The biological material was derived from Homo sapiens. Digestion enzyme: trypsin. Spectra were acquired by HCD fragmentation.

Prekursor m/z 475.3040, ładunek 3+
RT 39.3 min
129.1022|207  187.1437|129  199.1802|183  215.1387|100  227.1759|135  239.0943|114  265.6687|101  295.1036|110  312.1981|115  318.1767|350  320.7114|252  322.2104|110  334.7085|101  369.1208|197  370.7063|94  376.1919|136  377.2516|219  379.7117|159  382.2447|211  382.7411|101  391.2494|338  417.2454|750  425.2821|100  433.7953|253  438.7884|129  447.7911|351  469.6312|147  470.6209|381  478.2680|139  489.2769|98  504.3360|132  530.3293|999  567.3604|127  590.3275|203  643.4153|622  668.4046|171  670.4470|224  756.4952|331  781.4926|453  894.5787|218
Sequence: KPKNVTLILVGNK [99%]
Formula: C65H118N18O17
Calculated mass: 1422.8922 Da
Precursor mass error: -1.4 ppm
Matched intensity: 70%
Bonds covered: 6 of 12
Protein match: Ras-related and estrogen-regulated growth inhibitor (RERG, Q96A58)
Organism: Homo sapiens
Explained peaks: y3+ 318.1767; y4+ 417.2454; y5+ 530.3293; y5++ 265.6687; y6+ 643.4153; y6++ 322.2104; y7+ 756.4952; b5+ 567.3604; b6+ 668.4046; b6++ 334.7085; b7+ 781.4926; b7++ 391.2494; b8+ 894.5787; b8++ 447.7911; b9++ 504.3360; y1-H2O+ 129.1022; b7-H2O++ 382.2447; b7-NH3++ 382.7411; b8-H2O++ 438.7884; precursor-NH3+++ 469.6312; internal TL-CO 187.1437; internal LI-CO 199.1802; internal TL 215.1387; internal LI 227.1759